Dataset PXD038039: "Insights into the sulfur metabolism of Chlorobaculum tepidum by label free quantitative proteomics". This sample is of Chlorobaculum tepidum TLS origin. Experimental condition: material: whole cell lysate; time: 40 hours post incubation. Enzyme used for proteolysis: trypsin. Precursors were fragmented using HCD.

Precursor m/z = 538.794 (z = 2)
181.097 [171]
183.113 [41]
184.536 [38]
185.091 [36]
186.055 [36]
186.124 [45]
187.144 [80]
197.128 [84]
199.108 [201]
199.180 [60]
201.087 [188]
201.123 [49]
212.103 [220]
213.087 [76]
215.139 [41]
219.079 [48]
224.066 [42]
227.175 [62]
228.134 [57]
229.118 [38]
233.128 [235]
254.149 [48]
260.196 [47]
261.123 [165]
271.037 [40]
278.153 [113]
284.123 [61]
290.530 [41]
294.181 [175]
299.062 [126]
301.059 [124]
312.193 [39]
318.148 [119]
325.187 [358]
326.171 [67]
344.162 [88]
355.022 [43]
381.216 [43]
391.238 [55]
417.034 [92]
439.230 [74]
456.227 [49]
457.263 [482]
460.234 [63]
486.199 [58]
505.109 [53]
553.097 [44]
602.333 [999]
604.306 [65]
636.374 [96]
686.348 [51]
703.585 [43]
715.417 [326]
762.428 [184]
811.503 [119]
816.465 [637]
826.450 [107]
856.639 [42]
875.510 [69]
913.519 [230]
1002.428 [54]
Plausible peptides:
1. YPTLPNIMK | 0.99
Mods: none | Elemental formula: C50H81N11O13S | Calculated mass: 1075.5736 Da | Bond coverage: 6 of 8 | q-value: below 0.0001 | Species: Chlorobaculum tepidum | Neutral mass: 1075.573 Da | Stretches of unproven order: P5-N6, M8-K9
What each peak is:
y5+: 602.333
y7+: 816.465
y8++: 457.263
LPN internal: 325.187
y6+: 715.417
a2+: 233.128
y8+: 913.519
PN internal: 212.103
PT internal: 199.108
PTL-H2O internal: 294.181
PT-H2O internal: 181.097
b2+: 261.123
y2+: 278.153
PTLPNI internal: 636.374
b3-H2O+: 344.162
TL-H2O internal: 197.128
TL-CO internal: 187.144
NI internal: 228.134
y3+: 391.238
b6+: 686.348
PNIM internal: 456.227
TL internal: 215.139
PTL internal: 312.193